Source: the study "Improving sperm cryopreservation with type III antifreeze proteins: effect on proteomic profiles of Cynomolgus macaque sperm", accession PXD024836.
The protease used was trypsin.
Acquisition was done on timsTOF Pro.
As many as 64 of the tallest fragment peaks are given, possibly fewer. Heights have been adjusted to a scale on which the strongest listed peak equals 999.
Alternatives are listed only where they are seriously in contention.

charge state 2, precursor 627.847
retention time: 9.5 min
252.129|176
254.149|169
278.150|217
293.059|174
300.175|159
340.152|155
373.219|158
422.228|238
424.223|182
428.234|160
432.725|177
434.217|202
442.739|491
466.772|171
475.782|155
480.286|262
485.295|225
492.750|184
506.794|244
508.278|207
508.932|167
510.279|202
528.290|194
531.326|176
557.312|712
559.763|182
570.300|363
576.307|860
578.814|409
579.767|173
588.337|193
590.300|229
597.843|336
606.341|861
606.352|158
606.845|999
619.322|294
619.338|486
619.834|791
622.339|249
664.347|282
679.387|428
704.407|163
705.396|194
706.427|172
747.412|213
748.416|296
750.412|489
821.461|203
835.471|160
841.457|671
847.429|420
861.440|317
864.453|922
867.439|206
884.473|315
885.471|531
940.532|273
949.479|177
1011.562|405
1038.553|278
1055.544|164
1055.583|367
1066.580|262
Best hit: VTAVHK[+43.0058]ANIMK
Assignment confidence: 0.70
Also possible: [+43.0058]-VTAVHKANIMK 0.15; none of these 0.15
The peaks do not settle the modification site.
Observed mass: 1253.679 Da
What each peak is, assuming the first:
b_3-H2O: 254.149
y_2: 278.150
b_8-NH3++: 424.223
b_8++: 432.725
y_7-NH3++: 434.217
y_7++: 442.739
a_5: 480.286
b_5: 508.278
y_5: 576.307
precursor-NH3++: 619.338
b_6: 679.387
y_6: 747.412
b_7: 750.412
b_8-NH3: 847.429
b_8: 864.453
y_7-NH3: 867.439
y_7: 884.473